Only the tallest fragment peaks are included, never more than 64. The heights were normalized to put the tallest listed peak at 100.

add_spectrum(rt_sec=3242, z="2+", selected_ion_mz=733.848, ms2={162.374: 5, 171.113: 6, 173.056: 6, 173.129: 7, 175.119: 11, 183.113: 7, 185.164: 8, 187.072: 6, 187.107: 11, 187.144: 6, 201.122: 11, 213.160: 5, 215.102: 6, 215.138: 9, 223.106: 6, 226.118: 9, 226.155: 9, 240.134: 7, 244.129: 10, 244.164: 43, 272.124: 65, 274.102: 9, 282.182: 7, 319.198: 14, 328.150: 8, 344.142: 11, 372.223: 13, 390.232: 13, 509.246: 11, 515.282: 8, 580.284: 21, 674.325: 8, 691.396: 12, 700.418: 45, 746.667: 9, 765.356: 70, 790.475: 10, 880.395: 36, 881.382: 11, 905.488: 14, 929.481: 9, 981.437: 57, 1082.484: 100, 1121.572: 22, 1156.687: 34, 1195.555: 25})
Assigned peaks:
175.12,y_1 +R
509.25,y_4 +GNY
580.28,y_5 +A
765.36,y_7 +GQ
880.40,y_8 +D
981.44,y_9 +T
1082.48,y_10 +T
173.06,b_2 +GD
272.12,b_3 +V
244.13,a_3
185.16,int. VI-CO
187.11,int. DV-CO
187.14,int. IT-CO
213.16,int. VI
215.10,int. DV
215.14,int. IT
274.10,int. TDG
Top candidate: GDVITTDGQAGNYR
Chance of being right: 99%
Theoretical neutral mass: 1465.6797 Da
Cleavages seen: 9 of 13
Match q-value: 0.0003
Precursor neutral mass: 1465.681 Da

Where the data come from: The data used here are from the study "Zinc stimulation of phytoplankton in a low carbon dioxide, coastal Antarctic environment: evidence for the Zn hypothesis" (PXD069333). The sample was digested using trypsin. The mass spectrometer used for acquisition was Orbitrap Fusion.